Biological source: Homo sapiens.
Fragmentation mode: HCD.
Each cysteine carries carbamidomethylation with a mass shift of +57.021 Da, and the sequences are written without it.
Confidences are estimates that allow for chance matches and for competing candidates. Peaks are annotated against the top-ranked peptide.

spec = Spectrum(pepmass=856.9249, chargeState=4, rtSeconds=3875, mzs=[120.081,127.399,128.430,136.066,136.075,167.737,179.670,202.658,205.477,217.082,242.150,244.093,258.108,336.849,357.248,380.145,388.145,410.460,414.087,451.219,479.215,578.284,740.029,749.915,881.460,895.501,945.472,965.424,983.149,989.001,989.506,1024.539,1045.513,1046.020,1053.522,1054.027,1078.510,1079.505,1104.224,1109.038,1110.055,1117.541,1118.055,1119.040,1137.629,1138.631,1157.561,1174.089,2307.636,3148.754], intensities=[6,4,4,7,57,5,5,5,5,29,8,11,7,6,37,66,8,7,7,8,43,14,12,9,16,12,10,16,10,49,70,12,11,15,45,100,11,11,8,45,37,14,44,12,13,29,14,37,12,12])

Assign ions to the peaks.
357.248 = y3, 895.501 = y8, 1024.539 = y9, 1137.629 = y10, 749.915 = y13^2+, 945.472 = y16^2+, 989.001 = y17^2+, 1053.522 = y18^2+, 1117.541 = y19^2+, 1174.089 = y20^2+, 217.082 = b2, 380.145 = b3, 479.215 = b4, 578.284 = b5, 965.424 = b9, 1078.510 = b10, 1109.038 = y19-17^2+, 451.219 = a4, 242.150 = internal-QI, 244.093 = internal-DQ, 258.108 = internal-QE, 388.145 = internal-GSDQ, 120.081 = imm(F), 136.075 = imm(Y), 989.506 = y17^2+ iso1, 1054.027 = y18^2+ iso1, 1079.505 = b10 iso1

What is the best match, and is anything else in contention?
TDYVVGSDQILQESEDFFTLIESHEGKPLK
Match confidence: 99%